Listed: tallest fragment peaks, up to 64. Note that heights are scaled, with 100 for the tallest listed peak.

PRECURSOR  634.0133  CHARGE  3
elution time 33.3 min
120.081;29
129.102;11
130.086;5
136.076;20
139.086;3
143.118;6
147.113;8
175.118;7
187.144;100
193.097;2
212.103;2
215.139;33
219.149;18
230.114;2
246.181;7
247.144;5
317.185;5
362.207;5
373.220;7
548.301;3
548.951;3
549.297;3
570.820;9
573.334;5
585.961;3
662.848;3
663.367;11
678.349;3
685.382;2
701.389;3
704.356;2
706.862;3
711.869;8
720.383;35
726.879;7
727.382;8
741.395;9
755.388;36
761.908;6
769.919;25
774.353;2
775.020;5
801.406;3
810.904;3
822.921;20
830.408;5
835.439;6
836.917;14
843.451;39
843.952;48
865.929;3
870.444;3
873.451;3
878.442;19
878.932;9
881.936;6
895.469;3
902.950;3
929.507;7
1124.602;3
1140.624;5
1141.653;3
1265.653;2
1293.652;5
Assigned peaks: y1+ at 147.113, y2+ at 246.181, y5+ at 548.301, y10+ at 1140.624, y10++ at 570.820, y12++ at 663.367, y14++ at 769.919, y15++ at 843.451, b2+ at 215.139, b3+ at 362.207, b13++ at 720.383, y1-H2O+ at 129.102, y1-NH3+ at 130.086, b13-NH3++ at 711.869, b14-NH3++ at 755.388, a2+ at 187.144, internal FV-CO at 219.149, internal FV at 247.144, imm. F at 120.081, y15++ iso1 at 843.952
Candidates:
- TLFVNGQPRPLESSQVK: 99%
Modifications: none | Monoisotopic mass: 1899.0214 Da | Precursor mass error: -1.8 ppm | Share of listed intensity explained: 65% | Cleavages seen: 8 of 16 | Protein match: Protein TFG (TFG, Q92734) | Order not shown by the fragments: T1-L2, V4-N5, G6-Q7, P8-E12, S14-Q15

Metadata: Species sampled: Homo sapiens. The data were collected using HCD fragmentation.